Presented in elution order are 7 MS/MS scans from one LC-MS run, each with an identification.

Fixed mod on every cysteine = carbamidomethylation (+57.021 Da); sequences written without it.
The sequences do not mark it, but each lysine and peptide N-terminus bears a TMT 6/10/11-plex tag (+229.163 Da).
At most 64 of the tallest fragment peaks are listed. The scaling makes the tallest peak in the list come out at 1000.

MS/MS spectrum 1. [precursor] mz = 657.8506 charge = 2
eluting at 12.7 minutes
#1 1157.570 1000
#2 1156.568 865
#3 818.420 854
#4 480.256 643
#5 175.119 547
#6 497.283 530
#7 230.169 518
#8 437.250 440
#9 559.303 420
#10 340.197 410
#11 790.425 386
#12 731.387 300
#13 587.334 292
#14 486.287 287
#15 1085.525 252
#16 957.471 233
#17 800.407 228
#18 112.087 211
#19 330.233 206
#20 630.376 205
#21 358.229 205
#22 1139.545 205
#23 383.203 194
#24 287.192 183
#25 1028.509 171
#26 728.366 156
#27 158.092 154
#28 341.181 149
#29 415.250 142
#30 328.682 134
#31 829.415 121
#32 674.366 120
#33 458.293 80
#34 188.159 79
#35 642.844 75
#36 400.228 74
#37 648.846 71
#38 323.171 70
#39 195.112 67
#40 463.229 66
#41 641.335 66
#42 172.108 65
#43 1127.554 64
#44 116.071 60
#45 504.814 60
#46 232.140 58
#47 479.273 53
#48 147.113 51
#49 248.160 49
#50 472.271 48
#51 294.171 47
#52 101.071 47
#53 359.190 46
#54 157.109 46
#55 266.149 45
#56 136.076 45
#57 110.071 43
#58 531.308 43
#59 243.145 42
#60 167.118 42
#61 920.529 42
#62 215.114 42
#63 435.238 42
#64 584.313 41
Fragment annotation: 175.119 is y1 +R, 232.140 is y2 +G, 400.228 is y4 +PA, 497.283 is y5 +P, 584.313 is y6 +S, 641.335 is y7 +G, 728.366 is y8 +S, 829.415 is y9 +T, 957.471 is y11 +GA, 1028.509 is y12 +A, 287.192 is b1 +G, 358.229 is b2 +A, 415.250 is b3 +G, 486.287 is b4 +A, 587.334 is b5 +T, 674.366 is b6 +S, 731.387 is b7 +G, 818.420 is b8 +S, 157.109 is y1-H2O, 158.092 is y1-NH3, 215.114 is y2-NH3, 383.203 is y4-NH3, 480.256 is y5-NH3, 800.407 is b8-H2O, 330.233 is a2, 458.293 is a4, 790.425 is a8, 648.846 is parent-H2O^2, 167.118 is internal PP-CO, 195.112 is internal PP, 266.149 is internal PPA, 323.171 is internal PPAG, 112.087 is R-NH3 immonium, 230.169 is tag ion
Best candidate: GAGATSGSPPAGR
Estimated probability: 99%
Modified residues: only the fixed ones; Elemental formula: C51[13C]4H92N17[15N]O19; Precursor mass error: -1.8 ppm

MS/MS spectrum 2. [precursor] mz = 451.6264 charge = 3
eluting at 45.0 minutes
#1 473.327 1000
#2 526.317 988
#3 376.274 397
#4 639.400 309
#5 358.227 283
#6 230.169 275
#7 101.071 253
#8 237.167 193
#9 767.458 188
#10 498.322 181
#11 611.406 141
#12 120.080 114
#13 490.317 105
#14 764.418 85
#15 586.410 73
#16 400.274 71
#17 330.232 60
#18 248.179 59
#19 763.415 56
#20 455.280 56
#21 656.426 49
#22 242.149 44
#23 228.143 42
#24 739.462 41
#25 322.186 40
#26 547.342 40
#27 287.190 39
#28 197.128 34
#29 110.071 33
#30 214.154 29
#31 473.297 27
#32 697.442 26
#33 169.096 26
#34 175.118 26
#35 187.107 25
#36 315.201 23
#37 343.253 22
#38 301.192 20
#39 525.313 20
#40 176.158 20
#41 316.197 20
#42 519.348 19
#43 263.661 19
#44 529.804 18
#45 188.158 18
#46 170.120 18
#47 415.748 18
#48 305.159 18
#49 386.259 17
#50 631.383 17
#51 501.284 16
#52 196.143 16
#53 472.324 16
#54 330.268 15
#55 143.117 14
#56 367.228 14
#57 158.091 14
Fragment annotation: 376.274 is y1 +K, 473.327 is y2 +P, 237.167 is y2^2, 586.410 is y3 +L, 498.322 is y7^2, 287.190 is b1 +G, 358.227 is b2 +A, 455.280 is b3 +P, 526.317 is b4 +A, 639.400 is b5 +L, 767.458 is b6 +Q, 697.442 is y4-NH3, 330.232 is a2, 611.406 is a5, 739.462 is a6, 169.096 is internal AP, 214.154 is internal LQ-CO, 242.149 is internal LQ, 101.071 is Q immonium, 230.169 is tag ion
Best candidate: GAPALQLPK
Estimated probability: 99%
Modified residues: only the fixed ones; Elemental formula: C57[13C]8H111N13[15N]2O15; Precursor mass error: -1.4 ppm

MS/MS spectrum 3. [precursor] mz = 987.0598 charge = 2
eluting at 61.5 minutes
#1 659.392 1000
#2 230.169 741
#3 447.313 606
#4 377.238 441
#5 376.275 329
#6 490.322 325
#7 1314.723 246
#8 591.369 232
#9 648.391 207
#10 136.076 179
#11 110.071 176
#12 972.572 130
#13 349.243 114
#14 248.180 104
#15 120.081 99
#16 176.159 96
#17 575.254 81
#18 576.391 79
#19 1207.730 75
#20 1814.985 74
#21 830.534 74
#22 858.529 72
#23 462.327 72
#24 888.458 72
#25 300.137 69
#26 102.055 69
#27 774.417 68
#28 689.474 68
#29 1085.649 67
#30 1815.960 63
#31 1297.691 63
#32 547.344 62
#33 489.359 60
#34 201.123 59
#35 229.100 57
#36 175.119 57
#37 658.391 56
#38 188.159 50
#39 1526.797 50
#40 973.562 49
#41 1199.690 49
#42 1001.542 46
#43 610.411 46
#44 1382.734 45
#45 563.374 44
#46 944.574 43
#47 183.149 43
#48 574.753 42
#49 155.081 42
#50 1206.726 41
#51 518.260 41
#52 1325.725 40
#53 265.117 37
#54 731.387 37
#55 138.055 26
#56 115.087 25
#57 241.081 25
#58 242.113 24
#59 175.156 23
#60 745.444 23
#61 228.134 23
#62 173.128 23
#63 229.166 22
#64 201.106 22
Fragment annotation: 376.275 is y1 +K, 447.313 is y2 +A, 659.392 is y4 +PD, 774.417 is y5 +D, 888.458 is y6 +N, 1001.542 is y7 +L, 1325.725 is y10 +PLN, 1382.734 is y11 +G, 377.238 is b1 +F, 490.322 is b2 +L, 591.369 is b3 +T, 648.391 is b4 +G, 745.444 is b5 +P, 858.529 is b6 +L, 972.572 is b7 +N, 1085.649 is b8 +L, 1199.690 is b9 +N, 1314.723 is b10 +D, 1526.797 is b12 +PD, 1297.691 is b10-NH3, 349.243 is a1, 462.327 is a2, 563.374 is a3, 830.534 is a6, 944.574 is a7, 155.081 is internal GP, 228.134 is internal LN, 120.081 is F immonium, 230.169 is tag ion
Best candidate: FLTGPLNLNDPDAK
Estimated probability: 99%
Modified residues: only the fixed ones; Elemental formula: C84[13C]8H147N19[15N]2O26; Precursor mass error: +0.8 ppm

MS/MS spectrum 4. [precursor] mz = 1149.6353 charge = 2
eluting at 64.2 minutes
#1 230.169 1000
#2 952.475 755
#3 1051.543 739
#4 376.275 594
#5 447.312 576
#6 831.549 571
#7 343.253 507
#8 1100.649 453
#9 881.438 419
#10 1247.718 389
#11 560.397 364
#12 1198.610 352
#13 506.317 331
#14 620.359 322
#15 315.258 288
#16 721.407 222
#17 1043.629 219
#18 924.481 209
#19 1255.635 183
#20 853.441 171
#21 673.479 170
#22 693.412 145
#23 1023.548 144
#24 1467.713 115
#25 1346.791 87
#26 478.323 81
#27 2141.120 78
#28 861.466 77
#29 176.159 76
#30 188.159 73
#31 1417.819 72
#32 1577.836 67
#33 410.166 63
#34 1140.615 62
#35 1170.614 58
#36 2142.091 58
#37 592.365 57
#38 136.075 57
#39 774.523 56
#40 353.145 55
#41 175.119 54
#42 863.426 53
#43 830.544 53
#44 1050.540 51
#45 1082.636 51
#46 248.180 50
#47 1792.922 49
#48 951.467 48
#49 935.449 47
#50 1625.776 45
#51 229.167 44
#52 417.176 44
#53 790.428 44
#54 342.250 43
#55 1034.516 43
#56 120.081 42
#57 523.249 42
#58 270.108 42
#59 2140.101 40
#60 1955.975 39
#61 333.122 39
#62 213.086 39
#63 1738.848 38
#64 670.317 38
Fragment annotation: 376.275 is y1 +K, 447.312 is y2 +A, 560.397 is y3 +L, 673.479 is y4 +L, 774.523 is y5 +T, 831.549 is y6 +G, 1043.629 is y8 +PD, 1100.649 is y9 +G, 1247.718 is y10 +F, 1346.791 is y11 +V, 1417.819 is y12 +A, 343.253 is b1 +L, 506.317 is b2 +Y, 620.359 is b3 +N, 721.407 is b4 +T, 881.438 is b5 +C, 952.475 is b6 +A, 1051.543 is b7 +V, 1198.610 is b8 +F, 1255.635 is b9 +G, 1467.713 is b11 +PD, 1625.776 is b13 +GT, 1082.636 is y9-H2O, 863.426 is b5-H2O, 935.449 is b6-NH3, 1034.516 is b7-NH3, 315.258 is a1, 478.323 is a2, 592.365 is a3, 693.412 is a4, 853.441 is a5, 924.481 is a6, 1023.548 is a7, 1170.614 is a8, 1140.615 is parent-H2O^2, 213.086 is internal PD, 270.108 is internal GPD, 333.122 is internal TCA, 417.176 is internal FGPD, 120.081 is F immonium, 136.075 is Y immonium, 230.169 is tag ion
Best candidate: LYNTCAVFGPDGTLLAK
Estimated probability: 99%
Modified residues: only the fixed ones; Elemental formula: C99[13C]8H170N22[15N]2O29S; Precursor mass error: +2.8 ppm

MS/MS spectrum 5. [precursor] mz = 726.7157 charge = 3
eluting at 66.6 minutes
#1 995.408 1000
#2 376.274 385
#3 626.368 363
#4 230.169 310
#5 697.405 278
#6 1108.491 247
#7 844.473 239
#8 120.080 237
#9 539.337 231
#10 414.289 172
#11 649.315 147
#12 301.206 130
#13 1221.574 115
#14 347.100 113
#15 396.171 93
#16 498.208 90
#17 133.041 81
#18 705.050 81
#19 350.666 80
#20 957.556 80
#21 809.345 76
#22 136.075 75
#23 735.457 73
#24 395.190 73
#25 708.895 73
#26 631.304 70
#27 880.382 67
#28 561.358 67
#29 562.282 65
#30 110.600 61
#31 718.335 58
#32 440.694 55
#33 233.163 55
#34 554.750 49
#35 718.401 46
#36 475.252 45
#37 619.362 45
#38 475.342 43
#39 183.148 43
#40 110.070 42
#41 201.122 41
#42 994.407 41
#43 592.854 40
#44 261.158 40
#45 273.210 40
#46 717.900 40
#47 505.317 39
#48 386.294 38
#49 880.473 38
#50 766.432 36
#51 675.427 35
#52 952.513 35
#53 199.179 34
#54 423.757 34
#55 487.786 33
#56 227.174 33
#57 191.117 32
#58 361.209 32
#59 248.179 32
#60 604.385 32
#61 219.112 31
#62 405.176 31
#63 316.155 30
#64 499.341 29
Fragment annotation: 376.274 is y1 +K, 539.337 is y2 +Y, 626.368 is y3 +S, 697.405 is y4 +A, 844.473 is y5 +F, 957.556 is y6 +L, 361.209 is b1 +M, 475.252 is b2 +N, 562.282 is b3 +S, 649.315 is b4 +S, 809.345 is b5 +C, 880.382 is b6 +A, 995.408 is b7 +D, 1108.491 is b8 +I, 1221.574 is b9 +L, 631.304 is b4-H2O, 191.117 is internal FA-CO, 199.179 is internal IL-CO, 219.112 is internal FA, 227.174 is internal IL, 233.163 is internal LF-CO, 261.158 is internal LF, 347.100 is internal CAD, 120.080 is F immonium, 133.041 is C(cam) immonium, 136.075 is Y immonium, 230.169 is tag ion
Best candidate: MNSSCADILLFASYK
Estimated probability: 99%
Modified residues: only the fixed ones; Elemental formula: C91[13C]8H158N20[15N]2O28S2; Precursor mass error: -0.6 ppm

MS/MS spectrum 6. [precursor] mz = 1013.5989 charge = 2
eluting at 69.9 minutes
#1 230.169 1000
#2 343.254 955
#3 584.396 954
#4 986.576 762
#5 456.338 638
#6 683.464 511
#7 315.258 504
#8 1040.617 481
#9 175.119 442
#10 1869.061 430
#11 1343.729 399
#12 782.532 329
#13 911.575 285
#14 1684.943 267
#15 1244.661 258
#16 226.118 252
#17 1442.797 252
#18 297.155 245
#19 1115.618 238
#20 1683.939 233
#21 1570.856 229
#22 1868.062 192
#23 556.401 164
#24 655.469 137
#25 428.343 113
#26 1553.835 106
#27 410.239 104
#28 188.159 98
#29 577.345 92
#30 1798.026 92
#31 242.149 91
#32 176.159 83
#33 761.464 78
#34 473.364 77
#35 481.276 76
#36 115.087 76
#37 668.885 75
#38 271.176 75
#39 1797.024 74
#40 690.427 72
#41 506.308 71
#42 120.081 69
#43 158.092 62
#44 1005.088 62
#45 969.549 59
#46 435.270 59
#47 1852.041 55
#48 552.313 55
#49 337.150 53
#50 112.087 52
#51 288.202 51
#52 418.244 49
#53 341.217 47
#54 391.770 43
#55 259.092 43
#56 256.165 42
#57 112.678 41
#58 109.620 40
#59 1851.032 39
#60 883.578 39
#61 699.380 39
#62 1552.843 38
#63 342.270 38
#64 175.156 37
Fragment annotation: 175.119 is y1 +R, 288.202 is y2 +L, 435.270 is y3 +F, 506.308 is y4 +A, 577.345 is y5 +A, 690.427 is y6 +L, 761.464 is y7 +A, 986.576 is y9 +PQ, 1115.618 is y10 +E, 1244.661 is y11 +E, 1343.729 is y12 +V, 1442.797 is y13 +V, 1570.856 is y14 +Q, 1683.939 is y15 +L, 343.254 is b1 +L, 456.338 is b2 +L, 584.396 is b3 +Q, 683.464 is b4 +V, 782.532 is b5 +V, 911.575 is b6 +E, 1040.617 is b7 +E, 158.092 is y1-NH3, 271.176 is y2-NH3, 418.244 is y3-NH3, 969.549 is y9-NH3, 1552.843 is y14-H2O, 1553.835 is y14-NH3, 315.258 is a1, 428.343 is a2, 556.401 is a3, 655.469 is a4, 883.578 is a6, 1005.088 is parent-NH3^2, 226.118 is internal PQ, 242.149 is internal LQ, 256.165 is internal ALA, 259.092 is internal EE, 297.155 is internal PQA, 341.217 is internal LQV, 410.239 is internal PQAL, 481.276 is internal PQALA, 552.313 is internal PQALAA, 112.087 is R-NH3 immonium, 120.081 is F immonium, 230.169 is tag ion, 1684.943 is y15 M+1
Best candidate: LLQVVEEPQALAAFLR
Estimated probability: 99%
Modified residues: only the fixed ones; Elemental formula: C91[13C]4H157N22[15N]O25; Precursor mass error: +0.3 ppm

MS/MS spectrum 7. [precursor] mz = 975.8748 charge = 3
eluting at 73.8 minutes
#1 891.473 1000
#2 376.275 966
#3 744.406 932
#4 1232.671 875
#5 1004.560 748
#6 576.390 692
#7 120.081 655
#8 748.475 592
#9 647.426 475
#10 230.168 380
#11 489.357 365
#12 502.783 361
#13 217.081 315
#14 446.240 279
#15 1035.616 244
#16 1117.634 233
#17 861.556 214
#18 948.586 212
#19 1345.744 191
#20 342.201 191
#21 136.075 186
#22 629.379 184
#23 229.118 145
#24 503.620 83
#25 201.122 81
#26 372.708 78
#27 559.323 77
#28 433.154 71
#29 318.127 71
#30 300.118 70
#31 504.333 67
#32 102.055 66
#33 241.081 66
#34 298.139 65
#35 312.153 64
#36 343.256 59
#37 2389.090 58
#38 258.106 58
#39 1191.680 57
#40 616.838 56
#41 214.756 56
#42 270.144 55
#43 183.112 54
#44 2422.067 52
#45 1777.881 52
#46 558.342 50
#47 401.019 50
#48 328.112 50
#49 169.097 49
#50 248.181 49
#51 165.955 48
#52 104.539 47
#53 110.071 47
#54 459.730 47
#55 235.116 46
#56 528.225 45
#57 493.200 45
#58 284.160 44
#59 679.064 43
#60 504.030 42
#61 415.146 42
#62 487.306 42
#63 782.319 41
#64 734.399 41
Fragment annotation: 376.275 is y1 +K, 489.357 is y2 +I, 576.390 is y3 +S, 647.426 is y4 +A, 748.475 is y5 +T, 861.556 is y6 +L, 948.586 is y7 +S, 1035.616 is y8 +S, 343.256 is b1 +L, 487.306 is b3 +GS, 558.342 is b4 +A, 629.379 is b5 +A, 744.406 is b6 +D, 891.473 is b7 +F, 1004.560 is b8 +L, 1117.634 is b9 +L, 1232.671 is b10 +D, 1345.744 is b11 +I, 1777.881 is b15, 183.112 is internal IS-H2O, 201.122 is internal IS, 217.081 is internal SE, 229.118 is internal LD, 258.106 is internal AAD, 300.118 is internal SET-H2O, 318.127 is internal SET, 342.201 is internal LLD, 433.154 is internal SETD, 102.055 is E immonium, 120.081 is F immonium, 230.168 is tag ion
Best candidate: LGSAADFLLDISETDLSSLTASIK
Estimated probability: 99%
Modified residues: only the fixed ones; Elemental formula: C124[13C]8H219N27[15N]2O44; Precursor mass error: +0.9 ppm

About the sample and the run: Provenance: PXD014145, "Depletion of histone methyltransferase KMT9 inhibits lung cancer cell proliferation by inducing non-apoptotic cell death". The sample derives from Homo sapiens. The study asks what the histone methyltransferase KMT9 does in lung cancer cells. A549 lung adenocarcinoma cells were transfected with control siRNA or siRNA against KMT9alpha (4 replicates each), and proteomes were compared by TMT multiplexing alongside RNA-Seq and functional assays. Recorded for this sample: strain: A549; material: cells; time: 3 days after transfection; medium: DMEM with 10% fetal calf serum; mixed conditions: siControl and siKMT9alpha knock-down, 4 replicates each. The protease here was trypsin. Fragmentation by HCD; spectra measured on Q Exactive.